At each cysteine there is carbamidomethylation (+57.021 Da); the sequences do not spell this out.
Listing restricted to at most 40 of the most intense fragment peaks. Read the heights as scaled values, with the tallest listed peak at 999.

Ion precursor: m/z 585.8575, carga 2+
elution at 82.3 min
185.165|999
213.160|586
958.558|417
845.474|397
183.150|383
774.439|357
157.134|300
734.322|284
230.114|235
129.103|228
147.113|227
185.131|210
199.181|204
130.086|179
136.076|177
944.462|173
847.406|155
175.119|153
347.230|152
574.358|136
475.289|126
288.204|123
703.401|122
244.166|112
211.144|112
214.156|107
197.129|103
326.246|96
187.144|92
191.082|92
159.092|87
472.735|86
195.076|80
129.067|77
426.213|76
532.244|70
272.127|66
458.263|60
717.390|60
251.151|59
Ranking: {"LVLAAEVQSLK": "99%"}
Molecular formula: C53H95N13O16; Theoretical neutral mass: 1169.7020 Da; Explained intensity: 53%; Bond coverage: 8 of 10; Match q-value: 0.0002; Precursor neutral mass: 1169.700 Da; Residues the ladder does not order: L1-V2, S9-L10
Assigned peaks:
| m/z | ion |
|---|---|
| 185.165 | a2 |
| 213.160 | b2 |
| 958.558 | y9 |
| 845.474 | y8 |
| 774.439 | y7 |
| 129.103 | y1-H2O |
| 147.113 | y1 |
| 130.086 | y1-NH3 |
| 347.230 | y3 |
| 574.358 | y5 |
| 475.289 | y4 |
| 703.401 | y6 |
| 326.246 | b3 |
| 272.127 | AAE internal |
| 458.263 | y4-NH3 |

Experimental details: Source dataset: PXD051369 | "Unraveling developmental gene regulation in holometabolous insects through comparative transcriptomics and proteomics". Organism(s): Bombyx mori. Protease for the digest: trypsin. Instrument and fragmentation method: Orbitrap Exploris 480, HCD.